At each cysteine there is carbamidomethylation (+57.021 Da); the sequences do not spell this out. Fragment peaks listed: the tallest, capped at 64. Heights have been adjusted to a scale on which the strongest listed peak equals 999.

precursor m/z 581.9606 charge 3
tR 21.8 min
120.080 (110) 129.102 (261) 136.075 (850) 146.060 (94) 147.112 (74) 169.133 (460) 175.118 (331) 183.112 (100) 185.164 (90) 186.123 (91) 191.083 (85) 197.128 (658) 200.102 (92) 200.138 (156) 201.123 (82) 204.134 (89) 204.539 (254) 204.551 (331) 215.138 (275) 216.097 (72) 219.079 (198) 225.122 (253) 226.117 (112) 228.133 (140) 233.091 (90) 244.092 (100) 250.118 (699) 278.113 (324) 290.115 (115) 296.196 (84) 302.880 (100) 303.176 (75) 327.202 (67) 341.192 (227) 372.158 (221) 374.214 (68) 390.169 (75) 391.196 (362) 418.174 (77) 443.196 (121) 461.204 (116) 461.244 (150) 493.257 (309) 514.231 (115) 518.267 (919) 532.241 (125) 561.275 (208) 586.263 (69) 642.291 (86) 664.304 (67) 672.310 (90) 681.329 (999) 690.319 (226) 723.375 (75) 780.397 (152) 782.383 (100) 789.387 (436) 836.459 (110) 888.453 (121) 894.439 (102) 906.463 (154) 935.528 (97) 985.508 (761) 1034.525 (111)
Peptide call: [+42.0106]-SIM[+15.9949]AAAGVPVVEGYHGK
Assignment confidence: 85%
Formula: C77H122N20O24S
Precursor error: -3.5 ppm
Intensity explained: 40%
Bonds covered: 11 of 16
Source protein: Methylcrotonoyl-CoA carboxylase subunit alpha, mitochondrial (Mccc1, Q99MR8)
Residues: 164-180
Taxon: Mus musculus
Observed mass: 1742.860 Da
Residues whose order the peaks leave open: S1-M3, A6-V8, G13-Y14
Fragment ions: 136.075 imm. Y, 985.508 y9+, 789.387 y7+, 493.257 y9++, 215.138 a2+, 129.102 y1-H2O+, 225.122 b2-H2O+, 341.192 y3+, 690.319 y6+, 372.158 b3-H2O+, 561.275 y5+, 228.133 int AGV, 532.241 b5+, 888.453 y8+, 443.196 b4-H2O+, 461.204 b4+, 290.115 int M[+15.9949]AA, 514.231 b5-H2O+, 200.102 int AAG, 186.123 y2-H2O+, 672.310 y6-H2O+, 204.134 y2+, 642.291 b7-H2O+, 296.196 int VPV, 390.169 b3+, 147.112 y1+

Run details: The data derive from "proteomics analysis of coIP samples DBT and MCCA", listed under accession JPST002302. organism=Mus musculus. Recorded for this sample: genotype: wild type; treatment: anti-MCCA antibody pull-down. The proteins underwent trypsin digestion. MS/MS on Q Exactive, fragmentation by HCD.